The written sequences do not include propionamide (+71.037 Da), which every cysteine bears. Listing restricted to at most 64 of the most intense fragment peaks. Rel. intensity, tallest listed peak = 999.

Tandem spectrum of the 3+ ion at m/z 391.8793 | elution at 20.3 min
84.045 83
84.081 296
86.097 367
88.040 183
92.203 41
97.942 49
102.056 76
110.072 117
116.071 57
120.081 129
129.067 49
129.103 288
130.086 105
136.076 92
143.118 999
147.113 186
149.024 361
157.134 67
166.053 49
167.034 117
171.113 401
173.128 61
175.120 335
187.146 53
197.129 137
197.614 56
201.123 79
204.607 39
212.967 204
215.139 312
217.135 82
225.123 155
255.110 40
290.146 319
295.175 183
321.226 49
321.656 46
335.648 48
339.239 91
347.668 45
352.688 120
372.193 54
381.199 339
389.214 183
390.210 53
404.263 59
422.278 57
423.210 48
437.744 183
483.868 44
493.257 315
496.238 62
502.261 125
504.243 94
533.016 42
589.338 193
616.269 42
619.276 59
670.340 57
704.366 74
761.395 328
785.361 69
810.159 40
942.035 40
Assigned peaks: a2 = 143.118, b2 = 171.113, immonium L/I = 86.097, y7(2+) = 381.199, y7 = 761.395, y9-H2O(2+) = 493.257, immonium K-NH3 = 84.081, y1-H2O = 129.103, y5 = 589.338, y1 = 147.113, y5(2+) = 295.175, y8(2+) = 437.744, y9(2+) = 502.261, y6(2+) = 352.688, y1-NH3 = 130.086, immonium E-H2O = 84.045, immonium E = 102.056, y6 = 704.366, y3 = 404.263, y7-H2O(2+) = 372.193
Sequences that fit:
#1 AVELGN(+0.98)GQTRK (prob. 99%)
Calculated mass: 1172.6150 Da
Precursor mass error: +1.0 ppm
Source protein: Fumarylacetoacetase (FAH, A5PKH3)
Neutral mass: 1172.616 Da
Residues the ladder does not order: A1-V2, G7-Q8, T9-R10

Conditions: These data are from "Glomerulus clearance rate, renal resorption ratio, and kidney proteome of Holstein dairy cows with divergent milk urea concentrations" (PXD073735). Taxonomy: Bos taurus. Proteolysis: trypsin. Data were collected on Q Exactive HF.